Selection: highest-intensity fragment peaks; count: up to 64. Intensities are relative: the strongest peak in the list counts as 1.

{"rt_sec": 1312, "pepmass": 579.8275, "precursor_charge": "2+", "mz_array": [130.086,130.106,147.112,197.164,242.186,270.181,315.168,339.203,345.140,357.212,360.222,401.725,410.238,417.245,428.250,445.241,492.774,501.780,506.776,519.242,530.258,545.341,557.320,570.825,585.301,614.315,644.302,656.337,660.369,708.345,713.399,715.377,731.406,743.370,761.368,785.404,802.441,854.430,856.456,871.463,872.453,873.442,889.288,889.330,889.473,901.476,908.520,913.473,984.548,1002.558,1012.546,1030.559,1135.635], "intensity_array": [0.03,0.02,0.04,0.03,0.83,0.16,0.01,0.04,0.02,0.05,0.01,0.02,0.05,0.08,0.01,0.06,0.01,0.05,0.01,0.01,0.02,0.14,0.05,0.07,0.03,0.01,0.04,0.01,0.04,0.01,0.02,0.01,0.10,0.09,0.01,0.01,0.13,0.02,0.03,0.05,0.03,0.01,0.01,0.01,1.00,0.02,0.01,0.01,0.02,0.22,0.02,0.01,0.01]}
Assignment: [+57.0215]-VLSAADKGNVK
Confidence: 60%
Could also be: none in contention
Observed mass: 1157.640 Da
Fragment annotation:
147.112 → y1
360.222 → y3
417.245 → y4
545.341 → y5
660.369 → y6
731.406 → y7
802.441 → y8
401.725 → y8²⁺
889.473 → y9
445.241 → y9²⁺
1002.558 → y10
501.780 → y10²⁺
270.181 → b2
357.212 → b3
428.250 → b4
614.315 → b6
913.473 → b9
1012.546 → b10
506.776 → b10²⁺
130.086 → y1-NH3
713.399 → y7-H2O
871.463 → y9-H2O
872.453 → y9-NH3
984.548 → y10-H2O
492.774 → y10-H2O²⁺
339.203 → b3-H2O
410.238 → b4-H2O
242.186 → a2
570.825 → precursor-H2O²⁺
315.168 → internal-ADK
345.140 → internal-SAAD

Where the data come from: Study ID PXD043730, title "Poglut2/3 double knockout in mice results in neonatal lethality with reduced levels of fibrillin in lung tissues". The sample was prepared from Mus musculus. Proteins were cut into peptides with trypsin. Instrument and fragmentation method: Q Exactive, HCD.